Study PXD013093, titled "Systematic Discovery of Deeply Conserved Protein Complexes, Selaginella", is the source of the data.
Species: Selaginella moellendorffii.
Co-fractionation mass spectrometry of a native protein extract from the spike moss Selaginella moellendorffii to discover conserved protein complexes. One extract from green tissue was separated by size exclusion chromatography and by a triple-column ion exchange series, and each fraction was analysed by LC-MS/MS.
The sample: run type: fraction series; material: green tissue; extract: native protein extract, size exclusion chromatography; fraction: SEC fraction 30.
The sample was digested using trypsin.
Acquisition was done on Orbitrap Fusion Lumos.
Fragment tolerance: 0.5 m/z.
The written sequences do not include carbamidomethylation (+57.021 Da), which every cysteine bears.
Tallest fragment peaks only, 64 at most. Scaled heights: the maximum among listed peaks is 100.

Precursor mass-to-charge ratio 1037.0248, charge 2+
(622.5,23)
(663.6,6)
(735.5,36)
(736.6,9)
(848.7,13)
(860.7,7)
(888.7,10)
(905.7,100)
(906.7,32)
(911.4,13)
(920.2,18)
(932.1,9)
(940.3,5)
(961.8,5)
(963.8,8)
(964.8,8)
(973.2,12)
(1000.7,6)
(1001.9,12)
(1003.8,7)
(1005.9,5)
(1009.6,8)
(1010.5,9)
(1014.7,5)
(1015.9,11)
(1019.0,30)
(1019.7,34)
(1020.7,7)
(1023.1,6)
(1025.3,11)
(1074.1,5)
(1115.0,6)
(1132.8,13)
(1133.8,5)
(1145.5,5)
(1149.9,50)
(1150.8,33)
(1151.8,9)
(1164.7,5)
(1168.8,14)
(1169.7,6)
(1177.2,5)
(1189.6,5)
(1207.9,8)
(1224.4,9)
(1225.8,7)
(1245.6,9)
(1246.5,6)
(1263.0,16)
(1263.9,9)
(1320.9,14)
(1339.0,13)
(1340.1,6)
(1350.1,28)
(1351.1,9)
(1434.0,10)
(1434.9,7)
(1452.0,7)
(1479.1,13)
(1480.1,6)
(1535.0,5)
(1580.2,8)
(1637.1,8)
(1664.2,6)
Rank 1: YATTGTESLLMGILTEGTSK (confident)
Chemical formula: C89H149N21O33S | Calculated mass: 2072.0347 Da | Matched intensity: 71% | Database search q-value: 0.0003 | Measured neutral mass: 2072.035 Da | Order not shown by the fragments: Y1-A2, L10-M11, T15-K20
Labelled peaks:
- y6, 622.5
- y7, 735.5
- y8, 848.7
- y9, 905.7
- y11, 1149.9
- y12, 1263.0
- y13, 1350.1
- y14, 1479.1
- y15, 1580.2
- y16, 1637.1
- y18++, 920.2
- b11, 1168.8
- b12, 1225.8
- b13, 1339.0
- b14, 1452.0
- y9-NH3, 888.7
- y11-NH3, 1132.8
- y18-H2O++, 911.4
- b12-H2O, 1207.9
- b13-H2O, 1320.9
- b14-H2O, 1434.0
- b15-H2O, 1535.0
- b16-H2O, 1664.2
- b10-H2O or y10-NH3, 1019.7
- y7 isotope, 736.6
- y9 isotope, 906.7
- y11-NH3 isotope, 1133.8
- y11 isotope, 1150.8
- b11 isotope, 1169.7
- y12 isotope, 1263.9
- b13 isotope, 1340.1
- y13 isotope, 1351.1
- b14-H2O isotope, 1434.9
- y14 isotope, 1480.1